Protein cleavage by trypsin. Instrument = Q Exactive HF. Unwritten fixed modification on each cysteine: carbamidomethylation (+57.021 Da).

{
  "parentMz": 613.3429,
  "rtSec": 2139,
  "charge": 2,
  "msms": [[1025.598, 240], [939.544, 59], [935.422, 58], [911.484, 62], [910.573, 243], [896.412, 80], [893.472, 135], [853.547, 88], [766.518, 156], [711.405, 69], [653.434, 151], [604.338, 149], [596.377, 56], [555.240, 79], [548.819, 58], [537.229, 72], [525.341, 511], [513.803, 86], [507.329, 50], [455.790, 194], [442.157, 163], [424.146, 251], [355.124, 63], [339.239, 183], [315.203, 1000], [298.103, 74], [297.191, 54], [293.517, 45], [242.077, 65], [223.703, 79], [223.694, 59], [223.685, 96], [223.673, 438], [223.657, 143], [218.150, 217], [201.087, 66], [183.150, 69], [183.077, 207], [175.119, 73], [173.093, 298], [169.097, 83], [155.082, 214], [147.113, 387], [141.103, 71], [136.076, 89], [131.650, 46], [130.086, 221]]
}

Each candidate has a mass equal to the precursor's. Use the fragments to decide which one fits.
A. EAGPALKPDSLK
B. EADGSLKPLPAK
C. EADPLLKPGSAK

Best fit: B
Matching b and y ions: 4 for A, 13 for B and 7 for C.

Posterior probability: 99%
Marked peaks: 315.203 y3, 525.341 y5, 147.113 y1, 173.093 a2, 910.573 y9, 1025.598 y10, 130.086 y1-17, 218.150 y2, 183.077 b2-18, 455.790 y9^2, 339.239 int(LKP), 442.157 b5-18, 766.518 y7, 653.434 y6, 604.338 p-18^2, 893.472 b9-18, 853.547 y8, 169.097 int(PA), 555.240 b6-18, 298.103 b3-18, 141.103 int(PA-28), 201.087 b2, 355.124 b4-18, 911.484 b9, 548.819 y11^2, 297.191 y3-18